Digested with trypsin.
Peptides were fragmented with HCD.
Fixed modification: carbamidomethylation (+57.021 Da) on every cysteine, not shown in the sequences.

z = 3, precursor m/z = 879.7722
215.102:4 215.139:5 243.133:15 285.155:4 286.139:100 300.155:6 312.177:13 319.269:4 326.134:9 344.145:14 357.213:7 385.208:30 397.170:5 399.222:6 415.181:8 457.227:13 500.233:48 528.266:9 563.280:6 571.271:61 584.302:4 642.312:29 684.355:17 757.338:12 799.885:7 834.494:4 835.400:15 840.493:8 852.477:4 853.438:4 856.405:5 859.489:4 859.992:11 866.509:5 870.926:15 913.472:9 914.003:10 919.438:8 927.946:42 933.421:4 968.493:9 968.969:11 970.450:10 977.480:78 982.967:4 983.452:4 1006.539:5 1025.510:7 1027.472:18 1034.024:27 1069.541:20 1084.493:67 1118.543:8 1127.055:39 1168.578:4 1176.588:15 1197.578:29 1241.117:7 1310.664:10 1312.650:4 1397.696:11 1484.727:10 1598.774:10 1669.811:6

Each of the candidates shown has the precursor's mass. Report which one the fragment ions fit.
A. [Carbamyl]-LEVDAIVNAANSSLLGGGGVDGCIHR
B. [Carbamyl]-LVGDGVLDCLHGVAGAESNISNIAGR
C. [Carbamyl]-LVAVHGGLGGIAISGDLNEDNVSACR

Answer: A
Matched fragment ions of the b and y series: 28 for A, 2 for B and 1 for C.

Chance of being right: 99%
Peak identities:
b2	286.139
y20++	977.480
y11	1084.493
b5	571.271
b4	500.233
y19++	927.946
y23++	1127.055
b3	385.208
y5	642.312
y12	1197.578
y21++	1034.024
y22++	1069.541
y10	1027.472
b6	684.355
y17++	835.400
y24++	1176.588
y18++	870.926
internal EVD	344.145
y2	312.177
y6	757.338
y20-NH3++	968.969
y14	1397.696
y13	1310.664
y16	1598.774
y9	970.450
y15	1484.727
internal EVD-H2O	326.134
internal EVDA	415.181
y19-NH3++	919.438
y23-NH3++	1118.543
a3	357.213
y21-NH3++	1025.510
y25++	1241.117
y16++	799.885
internal DAI	300.155
internal VDAI	399.222
y17	1669.811
y7	856.405
internal VNA	285.155
internal VD	215.102